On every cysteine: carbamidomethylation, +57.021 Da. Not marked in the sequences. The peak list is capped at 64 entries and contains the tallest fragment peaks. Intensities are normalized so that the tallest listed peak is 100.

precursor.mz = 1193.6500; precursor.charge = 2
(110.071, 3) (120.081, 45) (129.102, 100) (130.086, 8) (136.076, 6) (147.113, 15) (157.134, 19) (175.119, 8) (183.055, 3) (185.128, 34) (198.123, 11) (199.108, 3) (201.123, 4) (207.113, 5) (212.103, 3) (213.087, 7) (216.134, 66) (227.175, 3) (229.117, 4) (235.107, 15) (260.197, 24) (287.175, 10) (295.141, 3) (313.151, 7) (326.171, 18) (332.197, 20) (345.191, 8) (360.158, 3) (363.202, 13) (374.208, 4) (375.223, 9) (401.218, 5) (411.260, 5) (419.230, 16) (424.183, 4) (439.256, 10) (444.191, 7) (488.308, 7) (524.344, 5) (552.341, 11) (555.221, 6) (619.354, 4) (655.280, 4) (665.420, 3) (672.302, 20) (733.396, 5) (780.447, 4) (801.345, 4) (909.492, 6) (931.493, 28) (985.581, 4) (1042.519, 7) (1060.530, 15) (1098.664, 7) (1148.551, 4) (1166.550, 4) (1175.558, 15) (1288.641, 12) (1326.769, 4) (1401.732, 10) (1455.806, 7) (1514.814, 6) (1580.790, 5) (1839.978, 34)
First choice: ALFSKPDLLLLDEPTNMLDIK
Confidence: 99%
Other candidates: -
Mods: none; Molecular formula: C109H180N24O33S; Monoisotopic mass: 2385.2865 Da; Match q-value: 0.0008; Measured neutral mass: 2385.285 Da
Assigned peaks: 147.113 -> y1+, 260.197 -> y2+, 375.223 -> y3+, 488.308 -> y4+, 619.354 -> y5+, 733.396 -> y6+, 931.493 -> y8+, 1060.530 -> y9+, 1175.558 -> y10+, 1288.641 -> y11+, 1401.732 -> y12+, 1514.814 -> y13+, 1839.978 -> y16+, 185.128 -> b2+, 332.197 -> b3+, 419.230 -> b4+, 985.581 -> b9+, 1098.664 -> b10+, 1326.769 -> b12+, 1455.806 -> b13+, 129.102 -> y1-H2O+, 130.086 -> y1-NH3+, 1042.519 -> y9-H2O+, 401.218 -> b4-H2O+, 157.134 -> a2+, 198.123 -> SK-H2O internal, 199.108 -> PT internal, 201.123 -> DL-CO internal, 207.113 -> FS-CO internal, 213.087 -> PD internal, 216.134 -> SK internal, 227.175 -> LL internal, 229.117 -> DL internal, 235.107 -> FS internal, 295.141 -> PTN-H2O internal, 313.151 -> PTN internal, 326.171 -> PDL internal, 345.191 -> FSK-H2O internal, 360.158 -> MLD internal, 363.202 -> FSK internal, 439.256 -> PDLL internal, 444.191 -> PTNM internal, 552.341 -> PDLLL internal, 665.420 -> PDLLLL internal, 672.302 -> PTNMLD internal, 120.081 -> imm F

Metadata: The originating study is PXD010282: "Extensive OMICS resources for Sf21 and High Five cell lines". The study's record names Spodoptera frugiperda and Trichoplusia ni. Recorded for this sample: strain: Sf21; material: cells; extract: tryptic peptides, high pH reversed-phase prefractionated; method: MaxQuant Andromeda peak list, HCD FTMS. Protein digestion was performed with trypsin. The peak lists were processed by MaxQuant, which moves fragments of known charge to their 1+ m/z.